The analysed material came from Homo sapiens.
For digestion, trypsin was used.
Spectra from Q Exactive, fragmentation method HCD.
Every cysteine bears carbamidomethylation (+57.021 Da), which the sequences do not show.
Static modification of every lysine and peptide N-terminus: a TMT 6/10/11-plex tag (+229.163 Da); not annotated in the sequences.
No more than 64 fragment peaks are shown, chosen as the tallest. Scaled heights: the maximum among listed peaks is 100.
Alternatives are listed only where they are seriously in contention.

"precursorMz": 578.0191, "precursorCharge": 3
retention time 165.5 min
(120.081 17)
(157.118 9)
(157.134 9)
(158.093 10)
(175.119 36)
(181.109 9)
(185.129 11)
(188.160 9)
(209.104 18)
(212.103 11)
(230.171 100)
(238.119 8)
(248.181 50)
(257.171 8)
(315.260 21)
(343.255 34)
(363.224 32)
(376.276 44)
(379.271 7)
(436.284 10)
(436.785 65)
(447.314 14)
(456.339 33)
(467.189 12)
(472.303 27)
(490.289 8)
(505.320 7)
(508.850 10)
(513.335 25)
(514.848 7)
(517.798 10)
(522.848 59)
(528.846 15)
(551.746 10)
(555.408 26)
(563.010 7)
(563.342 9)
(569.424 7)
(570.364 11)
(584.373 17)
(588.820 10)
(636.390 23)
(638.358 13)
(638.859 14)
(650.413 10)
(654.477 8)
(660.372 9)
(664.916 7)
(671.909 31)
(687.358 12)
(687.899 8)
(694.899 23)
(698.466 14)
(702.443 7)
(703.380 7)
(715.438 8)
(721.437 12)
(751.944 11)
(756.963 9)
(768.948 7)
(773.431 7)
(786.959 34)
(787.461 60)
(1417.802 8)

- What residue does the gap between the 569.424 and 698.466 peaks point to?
  A difference of 129.042 is observed; it matches glutamate (E), residue mass 129.043.

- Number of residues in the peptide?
  10 residues in total.

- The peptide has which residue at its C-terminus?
  Lysine, K.

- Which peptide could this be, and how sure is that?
    LIIEMLEREK | 99%

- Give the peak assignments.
  230.171 (cleaved tag) | 315.260 (a1) | 343.255 (b1) | 376.276 (y1) | 456.339 (b2) | 505.320 (y2) | 517.798 (y6++) | 569.424 (b3) | 638.859 (y8++) | 698.466 (b4) | 773.431 (y4-NH3)

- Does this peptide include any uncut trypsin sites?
  Missed after R8; count 1.